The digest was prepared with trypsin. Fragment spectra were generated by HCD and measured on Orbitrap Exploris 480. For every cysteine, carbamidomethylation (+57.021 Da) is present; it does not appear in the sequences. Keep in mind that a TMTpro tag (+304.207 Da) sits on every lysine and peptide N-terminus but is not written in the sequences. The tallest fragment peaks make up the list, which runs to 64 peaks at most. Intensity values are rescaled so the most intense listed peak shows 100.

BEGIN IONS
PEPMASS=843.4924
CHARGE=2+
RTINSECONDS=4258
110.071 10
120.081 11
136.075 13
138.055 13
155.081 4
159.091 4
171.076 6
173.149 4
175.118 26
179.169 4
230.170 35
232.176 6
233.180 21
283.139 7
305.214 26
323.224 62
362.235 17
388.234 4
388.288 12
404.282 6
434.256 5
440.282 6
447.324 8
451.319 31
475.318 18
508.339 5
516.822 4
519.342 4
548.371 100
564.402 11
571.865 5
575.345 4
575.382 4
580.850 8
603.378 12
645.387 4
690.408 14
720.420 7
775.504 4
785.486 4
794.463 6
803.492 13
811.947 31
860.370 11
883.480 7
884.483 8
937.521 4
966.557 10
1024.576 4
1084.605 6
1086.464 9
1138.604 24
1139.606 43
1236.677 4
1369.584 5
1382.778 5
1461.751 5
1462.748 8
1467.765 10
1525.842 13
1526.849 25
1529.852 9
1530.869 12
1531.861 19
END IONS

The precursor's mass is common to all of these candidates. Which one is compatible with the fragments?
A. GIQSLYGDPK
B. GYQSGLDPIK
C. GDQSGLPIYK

A
Matched b and y fragment ions: 11 for A, 3 for B and 2 for C.

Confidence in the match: good
Peak annotations: 548.371 y2, 451.319 y1, 305.214 intact tag, 1138.604 b8, 475.318 b2, 362.235 b1, 690.408 b4, 803.492 b5, 136.075 imm Y, 603.378 b3, 966.557 b6, 447.324 a2, 720.420 y4, 883.480 y5, 785.486 b5-H2O, 575.382 a3, 645.387 y3-H2O